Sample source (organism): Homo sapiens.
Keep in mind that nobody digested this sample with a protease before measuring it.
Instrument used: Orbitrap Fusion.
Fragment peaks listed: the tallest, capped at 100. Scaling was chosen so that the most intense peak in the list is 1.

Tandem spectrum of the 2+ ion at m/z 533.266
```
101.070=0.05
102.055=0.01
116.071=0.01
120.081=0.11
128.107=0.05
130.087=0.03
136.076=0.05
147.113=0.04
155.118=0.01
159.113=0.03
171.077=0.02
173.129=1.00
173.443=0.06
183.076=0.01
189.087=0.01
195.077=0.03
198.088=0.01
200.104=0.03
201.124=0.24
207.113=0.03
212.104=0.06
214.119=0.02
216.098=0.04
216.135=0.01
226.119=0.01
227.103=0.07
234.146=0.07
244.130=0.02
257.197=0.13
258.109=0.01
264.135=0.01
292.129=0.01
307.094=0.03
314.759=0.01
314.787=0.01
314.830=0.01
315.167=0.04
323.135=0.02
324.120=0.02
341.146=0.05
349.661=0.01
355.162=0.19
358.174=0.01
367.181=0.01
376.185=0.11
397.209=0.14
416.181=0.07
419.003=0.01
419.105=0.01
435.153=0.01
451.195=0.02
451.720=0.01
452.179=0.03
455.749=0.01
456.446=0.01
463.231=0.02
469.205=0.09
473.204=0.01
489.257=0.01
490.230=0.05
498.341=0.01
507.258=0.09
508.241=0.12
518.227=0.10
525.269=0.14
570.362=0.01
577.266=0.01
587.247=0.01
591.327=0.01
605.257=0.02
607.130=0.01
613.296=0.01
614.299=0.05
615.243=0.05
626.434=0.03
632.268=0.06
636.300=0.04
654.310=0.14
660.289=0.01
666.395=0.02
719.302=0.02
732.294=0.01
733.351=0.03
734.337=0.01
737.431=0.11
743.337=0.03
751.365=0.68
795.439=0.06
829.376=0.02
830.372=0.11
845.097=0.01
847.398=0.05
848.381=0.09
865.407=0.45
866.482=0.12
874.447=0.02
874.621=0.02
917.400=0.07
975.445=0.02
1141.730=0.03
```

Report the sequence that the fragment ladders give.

The precursor ion (m/z 533.266, charge 2+) has a neutral mass of 1064.517 Da.

Series: y; read from: C-terminus; start: water plus a proton (19.018):
y1 147.113: +128.095 = K
y2 234.146: +87.033 = S
y3 397.209: +163.063 = Y
y4 525.269: +128.060 = Q
y5 654.310: +129.041 = E
y6 751.365: +97.055 = P
y7 865.407: +114.042 = N
From the final y ion to the full peptide (MH+): 200.12 = possibly L/I + S, or T + V (order not shown)

We read the b series from the N-terminus, starting from a proton (1.007):
b2 201.124: +200.117 = possibly L/I + S, or T + V (order not shown)
b3 315.167: +114.043 = N

Putting the steps together: [gap 200.117]NPEQYSK. This is not a full sequence.

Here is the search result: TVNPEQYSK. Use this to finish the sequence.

Gap 200.117 -> TV (200.116)
Total: 1064.514 Da calculated, 1064.517 Da from the precursor.

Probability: 99%
Explained peaks: 173.129 = a2, 751.365 = y6, 865.407 = y7, 201.124 = b2, 355.162 = int PEQ, 654.310 = y5, 397.209 = y3, 525.269 = y4, 508.241 = y4-NH3, 376.185 = y6 2+, 518.227 = int PEQY, 469.205 = int NPEQ, 848.381 = y7-NH3, 507.258 = y4-H2O, 227.103 = int PE, 234.146 = y2, 212.104 = int NP, 101.070 = Q immonium, 136.076 = Y immonium, 847.398 = y7-H2O, 341.146 = int NPE, 147.113 = y1, 636.300 = y5-H2O, 315.167 = b3, 733.351 = y6-H2O, 130.087 = y1-NH3, 323.135 = int NPE-H2O, 214.119 = int VN, 605.257 = int PEQYS, 216.135 = y2-H2O, 734.337 = y6-NH3, 264.135 = int QY-CO, 258.109 = int EQ, 367.181 = y6-H2O 2+, 292.129 = int QY, 102.055 = E immonium